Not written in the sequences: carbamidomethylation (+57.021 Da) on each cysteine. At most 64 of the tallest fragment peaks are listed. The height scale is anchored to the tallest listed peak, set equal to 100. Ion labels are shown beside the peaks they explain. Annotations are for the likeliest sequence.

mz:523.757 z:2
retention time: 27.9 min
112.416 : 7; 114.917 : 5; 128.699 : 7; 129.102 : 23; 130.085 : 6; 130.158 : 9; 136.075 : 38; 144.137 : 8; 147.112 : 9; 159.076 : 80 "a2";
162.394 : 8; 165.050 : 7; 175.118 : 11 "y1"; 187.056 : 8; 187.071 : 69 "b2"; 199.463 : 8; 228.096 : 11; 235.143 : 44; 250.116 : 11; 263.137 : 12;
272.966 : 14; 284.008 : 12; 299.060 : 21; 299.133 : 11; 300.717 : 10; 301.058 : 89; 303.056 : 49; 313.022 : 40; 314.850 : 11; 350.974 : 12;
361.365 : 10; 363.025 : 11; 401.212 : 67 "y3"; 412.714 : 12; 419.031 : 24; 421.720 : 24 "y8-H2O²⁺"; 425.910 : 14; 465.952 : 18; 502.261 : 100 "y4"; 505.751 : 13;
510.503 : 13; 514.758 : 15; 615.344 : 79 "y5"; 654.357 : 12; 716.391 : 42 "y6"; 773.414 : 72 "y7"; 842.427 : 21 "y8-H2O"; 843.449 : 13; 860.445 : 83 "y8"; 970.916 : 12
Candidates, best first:
* DASGTLTPER | almost certain
Modified residues: none | Formula: C42H71N13O18 | Calculated mass: 1045.5040 Da | Matched intensity: 50% | Bond coverage: 7 of 9 | Protein match: Olfactomedin-like protein 3 (OLFML3, Q9NRN5) | Taxon: Homo sapiens | Neutral mass: 1045.499 Da

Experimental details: Material from Homo sapiens was analysed. Fragmentation technique: HCD.